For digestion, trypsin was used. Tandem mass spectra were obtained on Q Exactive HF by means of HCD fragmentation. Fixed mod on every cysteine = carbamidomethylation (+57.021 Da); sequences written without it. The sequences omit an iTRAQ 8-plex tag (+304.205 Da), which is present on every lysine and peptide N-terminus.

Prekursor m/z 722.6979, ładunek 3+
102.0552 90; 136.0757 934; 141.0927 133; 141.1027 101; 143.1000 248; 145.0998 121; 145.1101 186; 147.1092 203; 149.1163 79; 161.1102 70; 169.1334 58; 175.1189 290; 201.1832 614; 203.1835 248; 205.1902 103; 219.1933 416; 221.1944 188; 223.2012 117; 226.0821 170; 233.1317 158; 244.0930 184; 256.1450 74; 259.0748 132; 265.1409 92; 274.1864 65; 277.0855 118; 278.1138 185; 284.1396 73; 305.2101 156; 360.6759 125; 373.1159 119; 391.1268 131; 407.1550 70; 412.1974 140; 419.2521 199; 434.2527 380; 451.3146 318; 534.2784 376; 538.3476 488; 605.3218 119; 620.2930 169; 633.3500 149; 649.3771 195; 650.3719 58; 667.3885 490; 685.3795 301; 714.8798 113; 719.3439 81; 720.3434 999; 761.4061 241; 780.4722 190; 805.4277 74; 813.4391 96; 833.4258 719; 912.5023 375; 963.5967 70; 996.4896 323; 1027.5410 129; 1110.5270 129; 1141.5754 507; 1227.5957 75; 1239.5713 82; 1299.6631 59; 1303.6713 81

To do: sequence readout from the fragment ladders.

Taking the precursor at m/z 722.6979 with its charge of 3+, we get a neutral mass of 2165.072 Da.

y series, C-terminal end first, starting from the mass of water plus a proton (19.018):
y1 451.3146: +432.2968 = K(+304.21)
y2 538.3476: +87.0330 = S
y3 667.3885: +129.0409 = E
y4 780.4722: +113.0837 = L/I
Remainder from the last y ion to MH+: 1385.61 = a stretch that the mass alone does not identify

The b series goes from the N-terminus, and its starting value is a proton (1.007):
b1 434.2527: +433.2454 = E with the terminal +304.21
b3 605.3218: +171.0691 = a mass that would fit G + N
b4 720.3434: +115.0216 = D
b5 833.4258: +113.0824 = L/I
b6 996.4896: +163.0638 = Y
b7 1110.5270: +114.0374 = N
b8 1239.5713: +129.0443 = E

Given the precursor mass, the b ion at 1239.5713 and the y ion at 780.4722 break bonds that are 147.04 apart: M(+15.99)

From these steps alone: E[gap 171.0691]DLYNEM(+15.99)LESK. L = Leu or Ile.

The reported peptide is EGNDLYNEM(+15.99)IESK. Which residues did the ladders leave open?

171.0691: GN, 171.064 by calculation
The peptide's calculated mass is 2165.077 Da.

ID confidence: 99%
Fragment assignments:
- 102.06: imm. E
- 136.08: imm. Y
- 226.08: internal NE-H2O
- 244.09: internal NE
- 259.07: internal EM(+15.99)-H2O
- 277.09: internal EM(+15.99)
- 278.11: internal YN
- 305.21: tag ion
- 373.12: internal NEM(+15.99)-H2O
- 391.13: internal NEM(+15.99)
- 407.16: internal YNE
- 434.25: b1
- 451.31: y1
- 538.35: y2
- 605.32: b3
- 649.38: y3-H2O
- 667.39: y3
- 720.34: b4
- 780.47: y4
- 805.43: a5
- 833.43: b5
- 996.49: b6
- 1110.53: b7
- 1239.57: b8